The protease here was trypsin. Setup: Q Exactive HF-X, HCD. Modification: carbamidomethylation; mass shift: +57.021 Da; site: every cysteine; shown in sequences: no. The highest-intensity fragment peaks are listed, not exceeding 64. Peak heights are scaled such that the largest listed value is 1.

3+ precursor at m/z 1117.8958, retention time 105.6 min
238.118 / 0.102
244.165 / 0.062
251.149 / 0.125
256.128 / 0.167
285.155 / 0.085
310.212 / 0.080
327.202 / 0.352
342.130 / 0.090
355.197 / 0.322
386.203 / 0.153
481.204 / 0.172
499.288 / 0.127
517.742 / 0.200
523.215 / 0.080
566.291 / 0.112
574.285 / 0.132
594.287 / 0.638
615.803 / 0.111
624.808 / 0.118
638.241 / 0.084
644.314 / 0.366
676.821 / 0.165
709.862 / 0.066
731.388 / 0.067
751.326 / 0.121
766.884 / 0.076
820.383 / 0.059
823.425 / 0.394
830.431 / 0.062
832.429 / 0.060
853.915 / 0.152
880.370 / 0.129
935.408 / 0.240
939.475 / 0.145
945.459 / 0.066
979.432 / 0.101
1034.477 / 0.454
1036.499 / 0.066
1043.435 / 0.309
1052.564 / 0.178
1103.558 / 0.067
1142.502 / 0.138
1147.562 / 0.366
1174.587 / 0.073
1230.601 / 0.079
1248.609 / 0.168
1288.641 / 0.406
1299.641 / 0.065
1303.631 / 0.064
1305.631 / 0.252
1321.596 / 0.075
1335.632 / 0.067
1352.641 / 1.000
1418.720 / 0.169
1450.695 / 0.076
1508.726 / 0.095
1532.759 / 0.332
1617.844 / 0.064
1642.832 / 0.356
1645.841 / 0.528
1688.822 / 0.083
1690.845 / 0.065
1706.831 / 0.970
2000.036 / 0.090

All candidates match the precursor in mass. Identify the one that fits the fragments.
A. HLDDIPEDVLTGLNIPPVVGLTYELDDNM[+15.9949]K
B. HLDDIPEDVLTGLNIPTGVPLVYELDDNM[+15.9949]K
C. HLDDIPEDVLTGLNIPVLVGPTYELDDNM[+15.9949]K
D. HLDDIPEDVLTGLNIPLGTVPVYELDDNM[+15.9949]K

Answer: B
The counts of b and y ions that match are 25 for A, 30 for B, 25 for C and 26 for D.

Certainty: 0.99
Labelled peaks:
523.215 → y4
638.241 → y5
751.326 → y6
880.370 → y7
1043.435 → y8
1142.502 → y9
1352.641 → y11
676.821 → y11^2
1508.726 → y13
1706.831 → y15
853.915 → y15^2
251.149 → b2
481.204 → b4
594.287 → b5
820.383 → b7
935.408 → b8
1034.477 → b9
517.742 → b9^2
1147.562 → b10
574.285 → b10^2
1248.609 → b11
624.808 → b11^2
1305.631 → b12
1418.720 → b13
709.862 → b13^2
1532.759 → b14
766.884 → b14^2
1645.841 → b15
823.425 → b15^2
2000.036 → b19
979.432 → y8-64
1288.641 → y11-64
1642.832 → y15-64
1688.822 → y15-18
1230.601 → b11-18
615.803 → b11-18^2
644.314 → b12-18^2
566.291 → a5
1617.844 → a15
238.118 → internal PTG-18
256.128 → internal PTG
285.155 → internal GLN
310.212 → internal VPL
342.130 → internal PED
355.197 → internal PTGV
386.203 → internal TGLN